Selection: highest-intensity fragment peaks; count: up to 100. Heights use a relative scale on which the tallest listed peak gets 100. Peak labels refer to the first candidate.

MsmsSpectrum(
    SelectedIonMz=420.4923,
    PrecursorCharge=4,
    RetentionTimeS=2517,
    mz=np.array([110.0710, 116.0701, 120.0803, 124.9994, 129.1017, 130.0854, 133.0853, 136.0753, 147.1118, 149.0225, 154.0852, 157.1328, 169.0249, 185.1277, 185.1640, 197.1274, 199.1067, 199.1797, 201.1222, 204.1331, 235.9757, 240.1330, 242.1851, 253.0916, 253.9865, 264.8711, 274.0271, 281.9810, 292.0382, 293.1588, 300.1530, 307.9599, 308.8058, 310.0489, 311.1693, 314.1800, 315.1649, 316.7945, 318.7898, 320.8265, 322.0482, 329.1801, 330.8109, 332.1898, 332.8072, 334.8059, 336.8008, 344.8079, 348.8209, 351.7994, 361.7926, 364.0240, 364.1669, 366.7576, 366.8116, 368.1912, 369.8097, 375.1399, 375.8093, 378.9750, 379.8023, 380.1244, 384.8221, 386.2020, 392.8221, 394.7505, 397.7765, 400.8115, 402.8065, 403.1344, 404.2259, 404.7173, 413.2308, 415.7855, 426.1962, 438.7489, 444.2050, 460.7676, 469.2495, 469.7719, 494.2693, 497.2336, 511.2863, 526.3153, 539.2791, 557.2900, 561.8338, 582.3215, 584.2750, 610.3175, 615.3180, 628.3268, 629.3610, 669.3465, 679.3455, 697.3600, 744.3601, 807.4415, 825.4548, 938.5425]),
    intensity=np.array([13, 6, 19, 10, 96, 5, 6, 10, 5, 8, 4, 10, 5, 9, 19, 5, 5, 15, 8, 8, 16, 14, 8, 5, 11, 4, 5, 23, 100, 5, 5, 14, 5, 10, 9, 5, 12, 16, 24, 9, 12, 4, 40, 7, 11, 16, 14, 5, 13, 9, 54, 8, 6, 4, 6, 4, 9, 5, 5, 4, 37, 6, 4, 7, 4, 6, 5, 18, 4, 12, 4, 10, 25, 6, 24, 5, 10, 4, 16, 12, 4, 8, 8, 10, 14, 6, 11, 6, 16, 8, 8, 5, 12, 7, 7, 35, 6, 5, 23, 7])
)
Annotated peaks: 147.1118 y1+ +K, 204.1331 y2+ +G, 332.1898 y3+ +Q, 469.2495 y4+ +H, 584.2750 y5+ +D, 697.3600 y6+ +I, 825.4548 y7+ +K, 413.2308 y7++, 938.5425 y8+ +I, 469.7719 y8++, 526.3153 y9++ +L, 561.8338 y10++ +A, 329.1801 b3+ +EKA, 444.2050 b4+ +D, 557.2900 b5+ +I, 628.3268 b6+ +A, 129.1017 y1-H2O+, 130.0854 y1-NH3+, 314.1800 y3-H2O+, 315.1649 y3-NH3+, 679.3455 y6-H2O+, 807.4415 y7-H2O+, 404.2259 y7-H2O++, 404.7173 y7-NH3++, 460.7676 y8-H2O++, 240.1330 b2-H2O+, 311.1693 b3-H2O+, 426.1962 b4-H2O+, 539.2791 b5-H2O+, 610.3175 b6-H2O+, 300.1530 int. ADI, 494.2693 int. KIDH, 110.0710 immonium H
Candidates: {"EKADIALIKIDHQGK": "99%"}
Formula: C74H127N21O23
Bonds covered: 12 of 14
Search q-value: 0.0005
Protein: Serine protease HTRA1 (HTRA1, Q92743)
Location: 247-261
Organism: Homo sapiens
Measured neutral mass: 1677.940 Da

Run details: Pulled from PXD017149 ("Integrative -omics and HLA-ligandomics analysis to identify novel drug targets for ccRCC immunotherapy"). Taxon: Homo sapiens. Sample conditions: material: tumor tissue; clinical group: clear cell renal cell carcinoma; extract: HLA class II peptides (Tü39 and L243 immunoprecipitation). Undigested sample; no protease applied. Acquisition: HCD on LTQ Orbitrap.